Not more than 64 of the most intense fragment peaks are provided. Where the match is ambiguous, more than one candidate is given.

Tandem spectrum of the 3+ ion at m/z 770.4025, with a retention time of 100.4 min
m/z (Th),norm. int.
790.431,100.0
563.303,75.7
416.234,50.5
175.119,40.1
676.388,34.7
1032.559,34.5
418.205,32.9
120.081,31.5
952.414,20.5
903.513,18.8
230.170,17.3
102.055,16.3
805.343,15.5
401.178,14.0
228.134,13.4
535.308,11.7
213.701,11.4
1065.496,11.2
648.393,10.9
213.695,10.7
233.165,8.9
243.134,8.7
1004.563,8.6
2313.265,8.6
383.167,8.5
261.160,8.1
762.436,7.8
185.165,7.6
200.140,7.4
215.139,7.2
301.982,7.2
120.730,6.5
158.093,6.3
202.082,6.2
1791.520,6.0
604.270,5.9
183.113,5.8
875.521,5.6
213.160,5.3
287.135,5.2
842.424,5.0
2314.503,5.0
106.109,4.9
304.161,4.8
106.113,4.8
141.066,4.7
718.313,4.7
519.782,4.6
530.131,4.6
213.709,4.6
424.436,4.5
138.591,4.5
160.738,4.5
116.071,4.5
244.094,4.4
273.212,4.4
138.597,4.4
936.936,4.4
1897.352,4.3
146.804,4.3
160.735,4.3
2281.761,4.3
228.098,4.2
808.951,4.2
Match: (tmt)-ADFINLELVLFSNADNER
Certainty: 99%
Modified residues: a TMT 6/10/11-plex tag on the N-terminus
Chemical formula: C100[13C]4H162N25[15N]O33
Explained intensity: 81%
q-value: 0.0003
Measured neutral mass: 2308.186 Da
Identified fragments:
mz,ion
790.431,b5
563.303,b3
416.234,b2
175.119,y1
676.388,b4
1032.559,b7
418.205,y3
120.081,imm F
952.414,y8
903.513,b6
230.170,intact tag
102.055,imm E
805.343,y7
401.178,y3-NH3
228.134,int IN
535.308,a3
1065.496,y9
648.393,a4
233.165,int FI-CO
243.134,int LE
1004.563,a7
261.160,int FI
762.436,a5
185.165,int LV-CO
200.140,int IN-CO
215.139,int LE-CO
158.093,y1-NH3
202.082,int SN
604.270,y5
875.521,a6
213.160,int LV
287.135,y2-NH3
304.161,y2
718.313,y6
244.094,int NE
273.212,a1

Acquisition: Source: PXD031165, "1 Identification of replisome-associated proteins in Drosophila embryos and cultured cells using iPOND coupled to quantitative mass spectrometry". The sample analysed here came from Drosophila melanogaster. Digest: trypsin. The data were collected using HCD fragmentation.